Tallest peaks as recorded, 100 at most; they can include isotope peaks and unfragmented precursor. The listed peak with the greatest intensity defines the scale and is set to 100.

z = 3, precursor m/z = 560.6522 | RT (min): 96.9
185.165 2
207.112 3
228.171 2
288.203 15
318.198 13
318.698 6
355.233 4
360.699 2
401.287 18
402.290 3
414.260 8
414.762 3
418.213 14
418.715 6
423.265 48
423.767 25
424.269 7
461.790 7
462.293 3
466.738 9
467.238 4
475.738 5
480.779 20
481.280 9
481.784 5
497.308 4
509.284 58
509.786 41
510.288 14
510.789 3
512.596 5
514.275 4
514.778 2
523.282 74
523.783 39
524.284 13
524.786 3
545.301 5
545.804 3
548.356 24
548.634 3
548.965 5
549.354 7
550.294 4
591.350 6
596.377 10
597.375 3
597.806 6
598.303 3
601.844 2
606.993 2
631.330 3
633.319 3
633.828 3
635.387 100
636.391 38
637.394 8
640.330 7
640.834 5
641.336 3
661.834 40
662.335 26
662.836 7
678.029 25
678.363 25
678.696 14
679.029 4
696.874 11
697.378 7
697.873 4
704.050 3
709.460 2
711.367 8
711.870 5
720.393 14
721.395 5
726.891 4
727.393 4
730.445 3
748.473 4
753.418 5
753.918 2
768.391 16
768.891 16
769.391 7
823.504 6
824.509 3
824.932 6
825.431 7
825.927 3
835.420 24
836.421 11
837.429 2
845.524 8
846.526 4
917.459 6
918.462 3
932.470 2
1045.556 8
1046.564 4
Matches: {"VKSYLEDPISFLIR": 0.99}
Chemical formula: C79H126N18O22; Error: +3.2 ppm; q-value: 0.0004; Neutral mass: 1678.935 Da; Order taken from the database: V1-K2, S3-Y4
Explained peaks:
228.171	b2+
288.203	y2+
318.198	y5++
318.698	y5++ iso1
360.699	b6++
401.287	y3+
402.290	y3+ iso1
414.260	y7-H2O++
414.762	y7-H2O++ iso1
418.213	b7++
418.715	b7++ iso1
423.265	y7++
423.767	y7++ iso1
424.269	y7++ iso2
466.738	b8++
467.238	b8++ iso1
480.779	y8++
481.280	y8++ iso1
481.784	y8++ iso2
514.275	b9-H2O++
514.778	b9-H2O++ iso1
523.282	b9++
523.783	b9++ iso1
524.284	b9++ iso2
524.786	b9++ iso3
545.301	y9++
545.804	y9++ iso1
548.356	y4+
549.354	y4+ iso1
591.350	b5+
601.844	y10++
631.330	b11-H2O++
635.387	y5+
636.391	y5+ iso1
637.394	y5+ iso2
640.330	b11++
640.834	b11++ iso1
641.336	b11++ iso2
696.874	b12++
697.378	b12++ iso1
697.873	b12++ iso2
720.393	b6+
721.395	b6+ iso1
726.891	y12++
727.393	y12++ iso1
748.473	y6+
753.418	b13++
753.918	b13++ iso1
835.420	b7+
836.421	b7+ iso1
837.429	b7+ iso2
845.524	y7+
846.526	y7+ iso1
932.470	b8+
1045.556	b9+
1046.564	b9+ iso1

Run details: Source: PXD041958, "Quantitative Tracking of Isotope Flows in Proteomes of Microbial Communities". The study develops a proteomic stable isotope probing method that identifies and quantifies 15N incorporation into thousands of proteins from microbial community samples. It was validated with acid mine drainage biofilm standards of known 15N enrichment and then used to follow 15N flow from established into regrowing biofilms over time. These runs are repeat injections of one dynamic SIP sample at the first time point. Chemoautotrophic acid mine drainage biofilms grown in laboratory bioreactors with (15NH4)2SO4 as nitrogen source; whole-cell protein extract digested and analysed by LC-MS/MS on an LTQ Orbitrap Velos with Orbitrap MS2. Experimental condition: organism: acid mine drainage microbial community; material: biofilm; time: time point 0; setting: laboratory bioreactor, 40 °C, aerobic. Proteins were proteolysed with trypsin. Acquired on LTQ Orbitrap Velos with CID.